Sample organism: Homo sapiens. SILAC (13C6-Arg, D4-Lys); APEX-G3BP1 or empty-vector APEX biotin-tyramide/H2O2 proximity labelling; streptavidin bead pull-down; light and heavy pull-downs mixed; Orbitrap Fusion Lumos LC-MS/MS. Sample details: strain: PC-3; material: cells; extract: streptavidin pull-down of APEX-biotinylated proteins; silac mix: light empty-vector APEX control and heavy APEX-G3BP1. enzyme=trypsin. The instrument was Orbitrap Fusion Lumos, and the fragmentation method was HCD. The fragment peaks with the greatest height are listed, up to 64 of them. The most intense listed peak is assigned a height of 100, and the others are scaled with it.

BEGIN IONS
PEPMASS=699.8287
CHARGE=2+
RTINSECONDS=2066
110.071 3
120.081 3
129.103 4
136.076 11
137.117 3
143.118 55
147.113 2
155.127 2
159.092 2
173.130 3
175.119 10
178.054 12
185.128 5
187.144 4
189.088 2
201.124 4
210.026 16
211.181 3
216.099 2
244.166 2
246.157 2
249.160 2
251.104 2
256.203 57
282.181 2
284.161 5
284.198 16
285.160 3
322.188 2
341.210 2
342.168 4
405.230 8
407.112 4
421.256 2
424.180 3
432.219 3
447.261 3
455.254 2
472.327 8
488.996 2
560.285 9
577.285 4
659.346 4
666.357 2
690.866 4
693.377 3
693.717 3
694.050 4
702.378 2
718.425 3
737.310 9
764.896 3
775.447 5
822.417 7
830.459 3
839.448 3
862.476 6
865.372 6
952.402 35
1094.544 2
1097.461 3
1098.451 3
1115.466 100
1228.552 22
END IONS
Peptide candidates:
1. (cam)-ILYSQC(cam)GDVMR (prob. 0.80)
Observed mass: 1397.643 Da
Annotated peaks: 175.119 = y1, 405.230 = y3, 577.285 = y5, 737.310 = y6, 865.372 = y7, 952.402 = y8, 1115.466 = y9, 1228.552 = y10, 284.198 = b2, 447.261 = b3, 424.180 = y7-H2O++, 1097.461 = y9-H2O, 143.118 = a1, 256.203 = a2, 216.099 = internal SQ, 251.104 = internal YS, 136.076 = Y immonium